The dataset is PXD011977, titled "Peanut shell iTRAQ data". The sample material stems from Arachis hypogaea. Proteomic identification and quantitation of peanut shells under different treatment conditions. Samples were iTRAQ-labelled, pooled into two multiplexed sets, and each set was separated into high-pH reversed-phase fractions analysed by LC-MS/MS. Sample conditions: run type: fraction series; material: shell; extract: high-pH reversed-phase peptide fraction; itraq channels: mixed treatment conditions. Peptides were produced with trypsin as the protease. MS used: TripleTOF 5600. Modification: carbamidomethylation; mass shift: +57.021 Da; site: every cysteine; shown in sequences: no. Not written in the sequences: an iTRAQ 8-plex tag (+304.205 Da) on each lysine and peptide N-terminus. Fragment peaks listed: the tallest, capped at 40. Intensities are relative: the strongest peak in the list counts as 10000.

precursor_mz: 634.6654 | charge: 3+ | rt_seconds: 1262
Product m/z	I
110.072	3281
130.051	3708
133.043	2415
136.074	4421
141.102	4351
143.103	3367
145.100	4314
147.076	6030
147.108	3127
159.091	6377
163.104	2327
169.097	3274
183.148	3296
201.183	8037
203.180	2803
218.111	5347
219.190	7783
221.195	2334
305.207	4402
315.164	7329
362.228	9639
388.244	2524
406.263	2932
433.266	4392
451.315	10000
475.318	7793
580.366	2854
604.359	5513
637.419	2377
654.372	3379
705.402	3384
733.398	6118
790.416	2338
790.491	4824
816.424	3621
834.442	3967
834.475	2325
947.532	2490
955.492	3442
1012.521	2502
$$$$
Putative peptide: TTFWDAEKPAQ
Confidence in the match: 99%
PTMs: only the fixed ones | Chemical formula: C73[13C]14H132N20[15N]2O25 | Calculated monoisotopic mass: 1901.0144 Da | Precursor mass error: -21.0 ppm | Explained intensity: 28% | Backbone bonds with an ion: 6 of 10 | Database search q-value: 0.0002 | From protein: Copper transport protein (Ahy_A09g042585, A0A444XRZ2) | Position in protein: 64-74
Peak identities: y1-NH3 (130.051), y1 (147.076), immonium W (159.091), y2 (218.111), whole tag (305.207), y3 (315.164), b1 (406.263), b3 (654.372), b9-NH3++ (834.442), y6 (947.532), b5 (955.492)